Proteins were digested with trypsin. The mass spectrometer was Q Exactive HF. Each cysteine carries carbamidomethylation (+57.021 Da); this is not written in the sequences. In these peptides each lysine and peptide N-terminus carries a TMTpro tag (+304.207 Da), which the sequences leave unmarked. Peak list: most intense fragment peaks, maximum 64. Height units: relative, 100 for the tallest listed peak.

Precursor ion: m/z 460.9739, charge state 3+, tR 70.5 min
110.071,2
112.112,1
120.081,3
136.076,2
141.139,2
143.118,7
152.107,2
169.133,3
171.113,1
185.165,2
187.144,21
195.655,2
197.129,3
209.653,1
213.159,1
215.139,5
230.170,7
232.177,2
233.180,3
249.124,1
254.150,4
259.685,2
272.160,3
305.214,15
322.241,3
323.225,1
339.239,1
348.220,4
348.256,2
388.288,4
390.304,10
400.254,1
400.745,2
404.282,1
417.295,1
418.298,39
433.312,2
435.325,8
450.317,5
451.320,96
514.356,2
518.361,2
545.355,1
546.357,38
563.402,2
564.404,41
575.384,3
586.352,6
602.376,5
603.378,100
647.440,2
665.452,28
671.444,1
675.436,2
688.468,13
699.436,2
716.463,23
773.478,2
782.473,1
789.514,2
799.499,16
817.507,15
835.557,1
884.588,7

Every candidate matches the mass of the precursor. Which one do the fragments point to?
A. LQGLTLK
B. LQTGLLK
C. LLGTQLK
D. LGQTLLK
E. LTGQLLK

Answer: A
The counts of b and y ions that match are 9 for A, 6 for B, 4 for C, 5 for D and 4 for E.

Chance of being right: 99%
Assigned peaks: internal GL-CO = 143.118 | internal GL = 171.113 | internal LT-CO = 187.144 | internal LT-H2O = 197.129 | internal LT = 215.139 | internal GLT-H2O = 254.150 | internal GLT = 272.160 | whole tag = 305.214 | a1 = 390.304 | b1 = 418.298 | y1-H2O = 433.312 | y1 = 451.320 | a2 = 518.361 | b2 = 546.357 | y2 = 564.404 | a3 = 575.384 | b3-NH3 = 586.352 | b3 = 603.378 | y3-H2O = 647.440 | y3 = 665.452 | a4 = 688.468 | b4-NH3 = 699.436 | b4 = 716.463 | a5 = 789.514 | b5-H2O = 799.499 | b5 = 817.507 | y5 = 835.557